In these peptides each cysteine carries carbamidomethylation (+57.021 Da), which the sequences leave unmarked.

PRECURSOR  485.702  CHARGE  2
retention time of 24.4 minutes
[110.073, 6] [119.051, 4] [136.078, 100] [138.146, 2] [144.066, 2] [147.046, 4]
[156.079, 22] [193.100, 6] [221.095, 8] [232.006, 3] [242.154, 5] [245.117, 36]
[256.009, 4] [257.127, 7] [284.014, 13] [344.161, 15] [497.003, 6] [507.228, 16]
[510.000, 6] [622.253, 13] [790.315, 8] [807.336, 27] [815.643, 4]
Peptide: YGQDYSTH (confidence 99%)
Mods: none
Intensity explained: 72%
Cleavages seen: 7 of 7
Protein match: Tumor necrosis factor receptor superfamily member 10B (TNFRSF10B, O14763)
Taxon: Homo sapiens
Observed mass: 969.389 Da
Residues the ladder does not order: none
Annotated peaks:
136.08 imm Y
807.34 y7
156.08 y1
507.23 y4
344.16 y3
622.25 y5
221.10 b2
790.32 y7-NH3
257.13 y2
110.07 imm H
193.10 a2

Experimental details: Biological source: Homo sapiens. Fragmentation mode: HCD.